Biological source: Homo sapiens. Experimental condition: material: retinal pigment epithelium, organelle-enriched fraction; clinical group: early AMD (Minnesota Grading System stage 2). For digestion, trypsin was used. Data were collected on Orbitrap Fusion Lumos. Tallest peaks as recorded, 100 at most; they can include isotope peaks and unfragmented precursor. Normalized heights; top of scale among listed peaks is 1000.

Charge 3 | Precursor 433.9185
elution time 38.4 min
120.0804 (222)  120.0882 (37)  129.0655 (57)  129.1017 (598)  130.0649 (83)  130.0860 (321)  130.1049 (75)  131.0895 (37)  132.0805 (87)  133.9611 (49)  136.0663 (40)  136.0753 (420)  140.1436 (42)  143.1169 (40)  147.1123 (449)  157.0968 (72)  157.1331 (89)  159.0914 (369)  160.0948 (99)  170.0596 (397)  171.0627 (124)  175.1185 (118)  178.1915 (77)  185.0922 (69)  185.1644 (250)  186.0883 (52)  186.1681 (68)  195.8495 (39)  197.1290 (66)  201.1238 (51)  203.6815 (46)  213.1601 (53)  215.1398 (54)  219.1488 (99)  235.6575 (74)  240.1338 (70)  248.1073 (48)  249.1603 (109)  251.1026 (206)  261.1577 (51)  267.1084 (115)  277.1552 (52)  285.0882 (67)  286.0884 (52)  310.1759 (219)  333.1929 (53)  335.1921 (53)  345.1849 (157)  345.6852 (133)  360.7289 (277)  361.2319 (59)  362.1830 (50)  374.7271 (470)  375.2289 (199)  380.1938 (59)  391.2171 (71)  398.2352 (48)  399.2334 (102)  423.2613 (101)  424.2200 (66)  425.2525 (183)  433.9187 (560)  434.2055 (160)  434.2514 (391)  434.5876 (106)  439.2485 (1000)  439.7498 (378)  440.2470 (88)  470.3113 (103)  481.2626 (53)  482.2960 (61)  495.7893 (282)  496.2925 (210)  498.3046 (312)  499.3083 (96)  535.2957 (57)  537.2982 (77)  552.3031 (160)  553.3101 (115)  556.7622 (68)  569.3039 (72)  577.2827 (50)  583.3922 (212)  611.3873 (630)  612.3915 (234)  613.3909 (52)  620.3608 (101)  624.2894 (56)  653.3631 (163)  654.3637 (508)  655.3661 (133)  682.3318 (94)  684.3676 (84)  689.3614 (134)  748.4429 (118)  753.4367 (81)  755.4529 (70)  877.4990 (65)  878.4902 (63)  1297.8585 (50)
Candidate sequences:
- LREVLHELYK | high
Modified residues: none; Chemical formula: C60H98N16O16; Mass error: -0.8 ppm; Matched intensity: 61%; Cleavages seen: 7 of 9; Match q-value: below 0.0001; From protein: V-type proton ATPase subunit C 1 (ATP6V1C1, P21283); Position in protein: 331-340; Neutral mass: 1298.734 Da
Ion assignments: 147.1123 y1, 310.1759 y2, 423.2613 y3, 552.3031 y4, 689.3614 y5, 345.1849 y5^2+, 399.2334 b3, 498.3046 b4, 611.3873 b5, 748.4429 b6, 374.7271 b6^2+, 439.2485 b7^2+, 495.7893 b8^2+, 129.1017 y1-H2O, 130.0860 y1-NH3, 470.3113 a4, 583.3922 a5, 433.9187 prec^3+, 185.1644 VL-CO internal, 213.1601 VL internal, 249.1603 LY-CO internal, 267.1084 HE internal, 277.1552 LY internal, 362.1830 LHE-H2O internal, 380.1938 LHE internal, 136.0753 Y immonium, 130.1049 y1-H2O isotope, 131.0895 y1-NH3 isotope, 186.1681 VL-CO internal isotope, 345.6852 y5^2+ isotope, 375.2289 b6^2+ isotope, 434.2514 prec^3+ isotope, 434.5876 prec^3+ 2nd isotope, 439.7498 b7^2+ isotope, 440.2470 b7^2+ 2nd isotope, 496.2925 b8^2+ isotope, 499.3083 b4 isotope, 553.3101 y4 isotope, 612.3915 b5 isotope, 613.3909 b5 2nd isotope